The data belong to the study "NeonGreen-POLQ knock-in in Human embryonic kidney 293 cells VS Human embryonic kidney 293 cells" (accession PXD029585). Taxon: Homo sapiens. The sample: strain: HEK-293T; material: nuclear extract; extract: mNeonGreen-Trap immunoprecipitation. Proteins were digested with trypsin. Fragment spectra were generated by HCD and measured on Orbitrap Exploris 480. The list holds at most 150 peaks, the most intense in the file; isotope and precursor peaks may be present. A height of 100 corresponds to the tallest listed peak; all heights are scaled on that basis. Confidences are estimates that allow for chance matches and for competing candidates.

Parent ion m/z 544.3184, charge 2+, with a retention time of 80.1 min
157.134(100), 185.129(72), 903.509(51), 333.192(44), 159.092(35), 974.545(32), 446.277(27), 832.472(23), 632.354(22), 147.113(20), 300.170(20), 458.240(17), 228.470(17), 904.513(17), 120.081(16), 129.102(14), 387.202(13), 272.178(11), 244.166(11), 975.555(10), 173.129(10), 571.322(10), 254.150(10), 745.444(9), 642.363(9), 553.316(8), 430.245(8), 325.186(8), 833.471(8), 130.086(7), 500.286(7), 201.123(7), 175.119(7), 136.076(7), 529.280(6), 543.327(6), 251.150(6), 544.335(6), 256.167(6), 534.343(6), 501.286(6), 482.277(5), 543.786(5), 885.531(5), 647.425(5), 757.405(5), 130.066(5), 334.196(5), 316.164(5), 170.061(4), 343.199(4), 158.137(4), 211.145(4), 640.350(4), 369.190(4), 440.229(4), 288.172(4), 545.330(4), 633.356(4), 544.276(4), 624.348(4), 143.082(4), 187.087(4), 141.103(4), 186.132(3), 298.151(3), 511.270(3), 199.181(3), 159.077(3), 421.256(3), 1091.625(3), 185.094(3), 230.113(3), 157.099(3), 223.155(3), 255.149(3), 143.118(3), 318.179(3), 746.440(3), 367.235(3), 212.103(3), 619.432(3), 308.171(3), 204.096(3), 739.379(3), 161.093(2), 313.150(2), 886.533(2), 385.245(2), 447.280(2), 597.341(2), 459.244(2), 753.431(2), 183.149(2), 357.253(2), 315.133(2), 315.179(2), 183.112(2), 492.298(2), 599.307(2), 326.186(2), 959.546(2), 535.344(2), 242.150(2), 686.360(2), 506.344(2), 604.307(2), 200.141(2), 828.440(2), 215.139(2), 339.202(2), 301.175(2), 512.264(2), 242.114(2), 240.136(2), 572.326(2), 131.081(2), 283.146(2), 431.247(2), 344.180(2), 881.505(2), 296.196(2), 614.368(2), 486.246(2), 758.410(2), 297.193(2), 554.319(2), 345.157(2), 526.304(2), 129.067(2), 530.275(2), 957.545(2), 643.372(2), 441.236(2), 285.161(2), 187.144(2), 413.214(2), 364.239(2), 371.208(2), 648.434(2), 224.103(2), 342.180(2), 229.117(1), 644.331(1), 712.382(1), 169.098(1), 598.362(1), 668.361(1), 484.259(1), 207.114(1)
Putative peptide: LAASLWLWK
Confidence: high
Other candidates: none
Modified residues: none | Molecular formula: C55H82N12O11 | Calculated monoisotopic mass: 1086.6226 Da | Protein's organism: Homo sapiens | Precursor neutral mass: 1086.622 Da | Order not fixed by the main ion series: none
Annotated peaks: y1 at 147.113, y2 at 333.192, y3 at 446.277, y4 at 632.354, y5 at 745.444, y6 at 832.472, y7 at 903.509, y8 at 974.545, b2 at 185.129, b3 at 256.167, b4 at 343.199, b6 at 642.363, y1-H2O at 129.102, y1-NH3 at 130.086, y2-NH3 at 316.164, y4-NH3(2+) at 308.171, b4-H2O at 325.186, b6-H2O at 624.348, a2 at 157.134, a6 at 614.368, internal AS-CO at 131.081, internal AA at 143.082, internal AS at 159.077, internal SL-CO at 173.129, internal SL-H2O at 183.112, internal SL at 201.123, internal AAS-H2O at 212.103, internal AAS at 230.113, internal LW-CO at 272.178, internal LW at 300.170, internal SLW-H2O at 369.190, internal SLW at 387.202, internal ASLW at 458.240, internal SLWL at 500.286, imm W at 159.092, a2 M+1 at 158.137, b2 M+1 at 186.132, internal LW M+1 at 301.175, y2 M+1 at 334.196, y3 M+1 at 447.280, internal ASLW M+1 at 459.244, y4 M+1 at 633.356, b6 M+1 at 643.372, y6 M+1 at 833.471, y7 M+1 at 904.513, y8 M+1 at 975.555